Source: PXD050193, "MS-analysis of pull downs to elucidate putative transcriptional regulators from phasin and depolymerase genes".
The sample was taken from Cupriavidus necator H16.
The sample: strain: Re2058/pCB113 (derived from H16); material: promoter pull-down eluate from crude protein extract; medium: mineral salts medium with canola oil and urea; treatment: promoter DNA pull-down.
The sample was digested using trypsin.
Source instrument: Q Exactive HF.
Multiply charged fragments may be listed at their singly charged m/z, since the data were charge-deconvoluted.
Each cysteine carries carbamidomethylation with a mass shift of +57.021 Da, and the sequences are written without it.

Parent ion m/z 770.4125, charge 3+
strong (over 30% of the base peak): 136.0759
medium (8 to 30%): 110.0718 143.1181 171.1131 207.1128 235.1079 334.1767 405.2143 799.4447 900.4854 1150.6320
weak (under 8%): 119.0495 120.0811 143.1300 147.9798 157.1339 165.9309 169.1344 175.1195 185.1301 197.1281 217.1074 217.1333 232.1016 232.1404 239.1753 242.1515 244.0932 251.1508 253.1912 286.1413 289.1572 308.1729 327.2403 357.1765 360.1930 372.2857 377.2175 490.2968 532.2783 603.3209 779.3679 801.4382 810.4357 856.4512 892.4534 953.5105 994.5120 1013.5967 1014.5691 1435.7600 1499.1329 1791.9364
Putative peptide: GIYALGDAIDGLHLTPVATAQGR - 0.99
PTMs: none
Precursor mass error: -0.8 ppm
Backbone bonds with an ion: 14 of 22
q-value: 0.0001
Neutral mass: 2308.216 Da
Marked peaks:
* 136.0759 = Imm-Y
* 143.1181 = a2
* 799.4447 = y8
* 334.1767 = b3
* 900.4854 = y9
* 235.1079 = internal YA
* 110.0718 = Imm-H
* 1150.6320 = y11
* 207.1128 = internal YA-CO
* 405.2143 = b4
* 171.1131 = b2
* 251.1508 = internal LH
* 1791.9364 = y18
* 357.1765 = internal ALGD
* 308.1729 = internal GLH
* 286.1413 = internal LGD
* 244.0932 = internal GDA
* 377.2175 = a4
* 157.1339 = internal AL-CO
* 175.1195 = y1
* 197.1281 = internal PV
* 856.4512 = b9-H2O
* 1435.7600 = y14
* 603.3209 = y6
* 169.1344 = internal PV-CO
* 185.1301 = internal AL
* 242.1515 = internal ALG
* 810.4357 = y16 2+
* 232.1404 = y2
* 801.4382 = y16-H2O 2+
* 532.2783 = y5
* 360.1930 = y3